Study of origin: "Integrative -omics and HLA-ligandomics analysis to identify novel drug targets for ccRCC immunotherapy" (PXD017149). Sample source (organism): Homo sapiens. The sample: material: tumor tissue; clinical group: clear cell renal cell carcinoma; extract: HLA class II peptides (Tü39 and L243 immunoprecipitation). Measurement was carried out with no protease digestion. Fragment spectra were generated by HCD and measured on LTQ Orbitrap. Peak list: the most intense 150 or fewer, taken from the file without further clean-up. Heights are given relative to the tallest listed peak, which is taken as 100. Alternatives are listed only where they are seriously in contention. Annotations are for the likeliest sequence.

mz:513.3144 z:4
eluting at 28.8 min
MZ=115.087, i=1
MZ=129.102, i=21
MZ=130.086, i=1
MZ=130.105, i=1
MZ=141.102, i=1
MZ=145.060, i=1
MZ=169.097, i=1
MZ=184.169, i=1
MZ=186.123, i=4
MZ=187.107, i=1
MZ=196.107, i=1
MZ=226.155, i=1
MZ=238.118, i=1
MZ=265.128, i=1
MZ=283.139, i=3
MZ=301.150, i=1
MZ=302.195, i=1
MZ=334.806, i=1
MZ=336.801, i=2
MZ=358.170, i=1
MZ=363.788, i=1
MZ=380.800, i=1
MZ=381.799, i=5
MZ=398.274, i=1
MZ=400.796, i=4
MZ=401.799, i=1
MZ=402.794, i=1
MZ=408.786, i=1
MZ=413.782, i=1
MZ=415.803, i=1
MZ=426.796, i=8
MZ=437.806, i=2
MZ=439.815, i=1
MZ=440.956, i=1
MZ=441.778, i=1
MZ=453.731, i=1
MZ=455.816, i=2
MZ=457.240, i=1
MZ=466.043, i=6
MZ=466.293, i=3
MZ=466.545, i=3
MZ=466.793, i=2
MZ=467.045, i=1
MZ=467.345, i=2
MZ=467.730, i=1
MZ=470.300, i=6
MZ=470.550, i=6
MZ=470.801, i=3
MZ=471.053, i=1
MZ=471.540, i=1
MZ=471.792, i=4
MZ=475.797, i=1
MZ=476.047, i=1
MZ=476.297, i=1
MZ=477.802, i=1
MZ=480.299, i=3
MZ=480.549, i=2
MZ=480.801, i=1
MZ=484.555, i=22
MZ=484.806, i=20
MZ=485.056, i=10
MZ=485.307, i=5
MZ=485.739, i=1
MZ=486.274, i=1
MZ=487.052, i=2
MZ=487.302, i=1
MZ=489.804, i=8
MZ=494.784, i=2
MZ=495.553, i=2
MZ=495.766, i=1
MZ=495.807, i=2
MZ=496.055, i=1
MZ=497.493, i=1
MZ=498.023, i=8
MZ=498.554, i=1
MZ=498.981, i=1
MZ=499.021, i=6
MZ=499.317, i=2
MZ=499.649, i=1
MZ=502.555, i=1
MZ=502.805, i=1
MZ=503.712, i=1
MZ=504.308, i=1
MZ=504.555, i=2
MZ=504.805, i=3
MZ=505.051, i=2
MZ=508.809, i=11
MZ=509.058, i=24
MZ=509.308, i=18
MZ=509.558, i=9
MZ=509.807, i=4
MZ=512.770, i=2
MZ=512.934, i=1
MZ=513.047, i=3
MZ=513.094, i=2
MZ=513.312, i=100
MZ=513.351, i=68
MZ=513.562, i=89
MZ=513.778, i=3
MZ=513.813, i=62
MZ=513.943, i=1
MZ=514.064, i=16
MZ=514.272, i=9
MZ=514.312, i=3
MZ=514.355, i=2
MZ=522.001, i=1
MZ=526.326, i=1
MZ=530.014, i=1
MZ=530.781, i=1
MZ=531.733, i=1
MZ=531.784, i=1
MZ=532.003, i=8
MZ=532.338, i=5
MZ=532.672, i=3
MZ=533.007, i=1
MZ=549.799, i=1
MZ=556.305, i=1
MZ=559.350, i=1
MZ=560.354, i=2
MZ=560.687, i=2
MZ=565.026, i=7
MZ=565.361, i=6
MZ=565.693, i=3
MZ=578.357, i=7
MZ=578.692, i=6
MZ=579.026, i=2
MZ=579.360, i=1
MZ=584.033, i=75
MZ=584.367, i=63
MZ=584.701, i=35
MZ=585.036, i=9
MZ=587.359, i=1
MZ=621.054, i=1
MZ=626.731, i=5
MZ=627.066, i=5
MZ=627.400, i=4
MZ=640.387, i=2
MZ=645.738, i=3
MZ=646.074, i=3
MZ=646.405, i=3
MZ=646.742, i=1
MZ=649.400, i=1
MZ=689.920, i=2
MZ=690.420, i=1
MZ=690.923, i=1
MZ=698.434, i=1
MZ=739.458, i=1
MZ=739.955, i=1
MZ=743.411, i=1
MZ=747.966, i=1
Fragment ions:
187.107: y2
743.411: y7
698.434: y12 2+
747.966: y13 2+
498.981: y13 3+
532.003: y14 3+
565.026: y15 3+
584.033: y16 3+
626.731: y17 3+
470.300: y17 4+
645.738: y18 3+
484.555: y18 4+
301.150: b3
358.170: b4
457.240: b5
556.305: b6
169.097: y2-H2O
640.387: y11-NH3 2+
689.920: y12-NH3 2+
739.458: y13-NH3 2+
283.139: b3-H2O
489.804: b10-NH3 2+
145.060: a2
508.809: precursor-H2O 4+
509.058: precursor-NH3 4+
513.312: precursor 4+
186.123: internal GK
226.155: internal KP
470.550: y17 4+ isotope
470.801: y17 4+ 2nd isotope
471.053: y17 4+ 3rd isotope
484.806: y18 4+ isotope
485.056: y18 4+ 2nd isotope
485.307: y18 4+ 3rd isotope
499.317: y13 3+ isotope
499.649: y13 3+ 2nd isotope
509.308: precursor-NH3 4+ isotope
509.558: precursor-NH3 4+ 2nd isotope
509.807: precursor-NH3 4+ 3rd isotope
513.562: precursor 4+ isotope
513.813: precursor 4+ 2nd isotope
514.064: precursor 4+ 3rd isotope
532.338: y14 3+ isotope
532.672: y14 3+ 2nd isotope
533.007: y14 3+ 3rd isotope
565.361: y15 3+ isotope
565.693: y15 3+ 2nd isotope
584.367: y16 3+ isotope
584.701: y16 3+ 2nd isotope
585.036: y16 3+ 3rd isotope
627.066: y17 3+ isotope
627.400: y17 3+ 2nd isotope
646.074: y18 3+ isotope
646.405: y18 3+ 2nd isotope
646.742: y18 3+ 3rd isotope
690.420: y12-NH3 2+ isotope
690.923: y12-NH3 2+ 2nd isotope
739.955: y13-NH3 2+ isotope
Proposed peptide: DGKGVVVVIKRRSGQRKPA 99%
Elemental formula: C88H160N32O24 | Precursor error: +0.1 ppm | Intensity explained: 73% | Bonds covered: 9 of 18 | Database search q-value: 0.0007 | Source protein: Large ribosomal subunit protein eL28 (RPL28, P46779) | Location: 56-74